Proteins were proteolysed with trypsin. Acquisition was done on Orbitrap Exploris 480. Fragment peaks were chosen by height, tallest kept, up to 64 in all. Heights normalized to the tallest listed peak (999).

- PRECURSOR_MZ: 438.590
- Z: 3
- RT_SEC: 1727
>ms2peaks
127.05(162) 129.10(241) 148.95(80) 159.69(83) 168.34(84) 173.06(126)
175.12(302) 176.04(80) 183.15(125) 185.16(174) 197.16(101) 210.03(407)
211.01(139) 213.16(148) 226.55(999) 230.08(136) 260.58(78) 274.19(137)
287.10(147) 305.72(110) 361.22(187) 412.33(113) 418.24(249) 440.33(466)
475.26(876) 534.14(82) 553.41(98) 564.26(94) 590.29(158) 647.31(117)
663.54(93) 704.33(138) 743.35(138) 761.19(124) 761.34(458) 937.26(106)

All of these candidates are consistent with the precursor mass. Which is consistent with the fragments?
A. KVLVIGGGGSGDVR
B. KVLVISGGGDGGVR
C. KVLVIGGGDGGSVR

Answer: C
Counting the matched b and y ions gives 9 for A, 5 for B and 12 for C.

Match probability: 0.99
Peaks accounted for: y1 +R = 175.12 | y2 +V = 274.19 | y3 +S = 361.22 | y4 +G = 418.24 | y5 +G = 475.26 | y6 +D = 590.29 | y7 +G = 647.31 | y8 +G = 704.33 | y9 +G = 761.34 | b4 = 440.33 | b5 +I = 553.41 | b6++ +G = 305.72 | y9-H2O = 743.35 | internal GD = 173.06 | internal VL-CO = 185.16 | internal VL = 213.16 | internal GGD = 230.08 | internal GGGD = 287.10